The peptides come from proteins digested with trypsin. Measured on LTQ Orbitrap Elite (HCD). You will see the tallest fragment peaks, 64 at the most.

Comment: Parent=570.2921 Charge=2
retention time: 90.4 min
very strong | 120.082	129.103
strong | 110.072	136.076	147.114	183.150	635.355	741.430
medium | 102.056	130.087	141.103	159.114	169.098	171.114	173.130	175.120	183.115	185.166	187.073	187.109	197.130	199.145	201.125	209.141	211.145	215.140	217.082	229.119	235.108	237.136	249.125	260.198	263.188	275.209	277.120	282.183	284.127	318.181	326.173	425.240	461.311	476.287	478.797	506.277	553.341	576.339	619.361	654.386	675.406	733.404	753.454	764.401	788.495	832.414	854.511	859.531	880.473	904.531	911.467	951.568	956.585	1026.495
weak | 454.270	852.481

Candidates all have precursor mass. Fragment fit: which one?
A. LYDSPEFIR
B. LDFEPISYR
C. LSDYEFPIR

(B)
Per candidate, the matched b and y ions number 2 for A, 7 for B and 3 for C.

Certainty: confident, 99%
Peak assignments:
ion	m/z
immonium E	102.06
immonium F	120.08
immonium Y	136.08
y1	175.12
a2	201.13
b2	229.12
y5++	318.18
y5	635.36
y6	764.40
y7	911.47
y8	1026.50
Probably mixed in: SIKPLDVPAIVDSVKK/3 at m/z 570.35, with y1 147.11, y2 275.21, y4 461.31, y5 576.34, b6 654.39, y6 675.41, b7 753.45, y7 788.50, y8 859.53, y9 956.59